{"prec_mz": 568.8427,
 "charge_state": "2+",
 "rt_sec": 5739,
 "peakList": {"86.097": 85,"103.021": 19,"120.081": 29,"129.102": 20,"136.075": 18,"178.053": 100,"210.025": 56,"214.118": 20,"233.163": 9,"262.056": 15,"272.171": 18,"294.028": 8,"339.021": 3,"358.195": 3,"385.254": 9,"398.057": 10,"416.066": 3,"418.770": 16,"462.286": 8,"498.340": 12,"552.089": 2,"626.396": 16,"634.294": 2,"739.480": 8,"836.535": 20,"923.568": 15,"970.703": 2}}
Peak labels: 86.097 imm. L/I, 214.118 b2, 272.171 y2, 385.254 y3, 418.770 y7 2+, 462.286 y8 2+, 498.340 y4, 626.396 y5, 739.480 y6, 836.535 y7, 923.568 y8
Leading candidate: VNSPLQIIPR
Confidence in the match: confident, 99%
Other contenders: none in contention
Molecular formula: C51H89N15O14 | Theoretical neutral mass: 1135.6713 Da | Precursor error: -0.4 ppm | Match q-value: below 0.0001 | Protein: EGF-like domain-containing protein (CELE_R09H10.5, Q21884) | Position in protein: 1434-1443 | Taxon: Caenorhabditis elegans | Order taken from the database: V1-N2, P9-R10

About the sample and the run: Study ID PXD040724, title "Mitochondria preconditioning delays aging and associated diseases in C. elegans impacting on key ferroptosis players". The sample derives from Caenorhabditis elegans. Conditions of this sample: material: whole worms; extract: tryptic digest of worm lysate. The protein sample was treated with trypsin for digestion. MS instrument: Q Exactive.